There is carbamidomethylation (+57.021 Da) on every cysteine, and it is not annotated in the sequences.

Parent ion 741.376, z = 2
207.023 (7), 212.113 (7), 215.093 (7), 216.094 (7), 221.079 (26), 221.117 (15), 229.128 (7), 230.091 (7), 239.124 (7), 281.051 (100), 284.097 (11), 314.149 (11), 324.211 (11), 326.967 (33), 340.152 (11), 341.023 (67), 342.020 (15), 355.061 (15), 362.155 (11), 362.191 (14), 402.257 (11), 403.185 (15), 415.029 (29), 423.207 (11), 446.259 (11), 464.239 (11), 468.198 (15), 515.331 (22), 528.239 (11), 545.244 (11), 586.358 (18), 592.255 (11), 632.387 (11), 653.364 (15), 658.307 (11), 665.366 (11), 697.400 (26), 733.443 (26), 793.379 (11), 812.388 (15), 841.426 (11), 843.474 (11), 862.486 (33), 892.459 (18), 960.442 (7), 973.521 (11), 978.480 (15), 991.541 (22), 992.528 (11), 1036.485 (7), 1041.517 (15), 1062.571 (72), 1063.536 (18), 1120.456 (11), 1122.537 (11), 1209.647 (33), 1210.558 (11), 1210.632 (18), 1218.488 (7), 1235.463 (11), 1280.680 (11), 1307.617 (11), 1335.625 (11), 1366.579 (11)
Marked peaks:
| m/z | ion |
|---|---|
| 402.257 | y3 |
| 515.331 | y4 |
| 586.358 | y5 |
| 733.443 | y6 |
| 862.486 | y7 |
| 991.541 | y8 |
| 1062.571 | y9 |
| 1209.647 | y10 |
| 1280.680 | y11 |
| 1307.617 | b12 |
| 973.521 | y8-H2O |
Match: NSAFAEEFALNIR
P(correct): 0.99
Explained intensity: 25% | Bond coverage: 10 of 12 | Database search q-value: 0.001 | Neutral mass: 1480.737 Da | Stretches of unproven order: N1-S2, N11-I12

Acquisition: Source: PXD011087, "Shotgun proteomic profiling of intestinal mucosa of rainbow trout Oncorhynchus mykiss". The specimen is from Oncorhynchus mykiss. Recorded for this sample: material: posterior intestinal mucosa; treatment: Yersinia ruckeri biotype 2 (A7959-11) bath exposure; time: 3 days post exposure; extract: FASP tryptic digest. Digestion was done with trypsin. MS instrument: TripleTOF 5600.